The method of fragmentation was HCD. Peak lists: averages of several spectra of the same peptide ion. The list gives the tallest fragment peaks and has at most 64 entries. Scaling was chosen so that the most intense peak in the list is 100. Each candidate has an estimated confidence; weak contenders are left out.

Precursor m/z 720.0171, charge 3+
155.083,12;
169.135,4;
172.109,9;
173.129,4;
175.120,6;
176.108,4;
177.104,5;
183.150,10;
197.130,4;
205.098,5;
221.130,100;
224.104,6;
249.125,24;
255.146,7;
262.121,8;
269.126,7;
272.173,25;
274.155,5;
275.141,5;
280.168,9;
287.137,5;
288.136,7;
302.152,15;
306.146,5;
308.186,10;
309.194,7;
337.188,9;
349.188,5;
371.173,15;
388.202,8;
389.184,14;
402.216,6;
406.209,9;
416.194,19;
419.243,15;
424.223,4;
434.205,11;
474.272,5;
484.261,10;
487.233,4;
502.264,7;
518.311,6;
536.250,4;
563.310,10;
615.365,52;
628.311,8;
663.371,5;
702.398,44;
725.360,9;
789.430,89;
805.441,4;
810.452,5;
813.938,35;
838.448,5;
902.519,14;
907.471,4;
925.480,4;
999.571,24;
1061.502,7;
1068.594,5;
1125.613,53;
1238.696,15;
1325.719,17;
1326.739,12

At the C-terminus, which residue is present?
R, arginine.

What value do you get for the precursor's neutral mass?
By the relation M = (m/z − 1.00728) × 3, M is 2157.029 Da.

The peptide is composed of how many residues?
21 amino acid residues.

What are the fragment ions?
221.13 a2, 789.43 y7, 1125.61 y11-H3PO4, 615.37 y5, 702.40 y6, 813.94 y16-H3PO4++, 272.17 y2, 999.57 y9, 249.13 b2, 416.19 b5-H2O, 1325.72 y13-H3PO4, 419.24 y3, 1238.70 y12-H3PO4, 302.15 internal PGF, 389.18 internal PGFS, 902.52 y8, 1326.74 y13-H3PO4 isotope, 155.08 internal PG, 434.21 b5, 563.31 y11-H3PO4++, 308.19 y5++, 406.21 a5, 262.12 internal FGG, 255.15 y2-NH3, 502.26 internal PGFSL, 1061.50 b12-H3PO4, 288.14 b3-H2O, 518.31 y4, 402.22 y3-NH3, 175.12 y1, 177.10 internal FG-CO, 306.15 b3, 1068.59 y10-H3PO4, 205.10 internal FG, 663.37 y13-H3PO4++, 197.13 internal PV, 169.14 internal PV-CO

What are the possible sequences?
  TFGGAPGFSLGS[+79.9663]PLSSPVFPR (99%)

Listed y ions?
y1, y2, y3, y4, y5, y6, y7, y8 and y9.

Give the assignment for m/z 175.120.
That peak, m/z 175.120, is y1: the last residue (R), charge 1+.

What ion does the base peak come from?
Identity of m/z 221.130: a2 - the first 2 residues (TF), charge 1+, minus CO.

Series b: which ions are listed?
b2, b3 and b5.